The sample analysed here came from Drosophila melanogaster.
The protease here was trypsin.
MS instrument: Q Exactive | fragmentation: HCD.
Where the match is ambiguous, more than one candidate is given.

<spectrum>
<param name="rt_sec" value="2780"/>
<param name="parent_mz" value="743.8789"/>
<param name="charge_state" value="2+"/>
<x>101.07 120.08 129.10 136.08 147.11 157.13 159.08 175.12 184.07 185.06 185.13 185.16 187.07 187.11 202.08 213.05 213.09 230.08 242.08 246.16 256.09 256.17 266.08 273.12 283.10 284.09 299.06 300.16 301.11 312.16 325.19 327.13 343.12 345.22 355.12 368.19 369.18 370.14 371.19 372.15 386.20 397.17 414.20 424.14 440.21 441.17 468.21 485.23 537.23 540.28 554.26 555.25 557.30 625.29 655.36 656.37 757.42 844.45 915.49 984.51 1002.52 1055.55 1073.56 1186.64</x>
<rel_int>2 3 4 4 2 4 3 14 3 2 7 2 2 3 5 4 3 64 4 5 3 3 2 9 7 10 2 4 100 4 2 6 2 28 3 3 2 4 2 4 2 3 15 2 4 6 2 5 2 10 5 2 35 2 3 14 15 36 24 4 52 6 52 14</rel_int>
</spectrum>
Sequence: NDALASASTVPDVAR
Match probability: 99%
Next best: none found
Mods: none | Elemental formula: C61H103N19O24 | Theoretical neutral mass: 1485.7423 Da | Precursor error: +0.6 ppm | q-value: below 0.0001 | Taxon: Drosophila melanogaster
Explained peaks: 157.13 int(AL-CO); 159.08 int(AS); 175.12 y1+; 185.13 int(AL); 187.07 int(DA); 202.08 a2+; 213.05 b2-NH3+; 213.09 int(PD); 230.08 b2+; 246.16 y2+; 256.17 int(ALA); 273.12 a3+; 283.10 b3-H2O+; 284.09 b3-NH3+; 300.16 int(DAL); 301.11 b3+; 312.16 int(VPD); 345.22 y3+; 371.19 int(DALA); 386.20 a4+; 397.17 b4-NH3+; 414.20 b4+; 468.21 b5-NH3+; 485.23 b5+; 540.28 y5-NH3+; 554.26 b6-H2O+; 557.30 y5+; 625.29 b7-H2O+; 656.37 y6+; 757.42 y7+; 844.45 y8+; 915.49 y9+; 984.51 y10-H2O+; 1002.52 y10+; 1055.55 y11-H2O+; 1073.56 y11+; 1186.64 y12+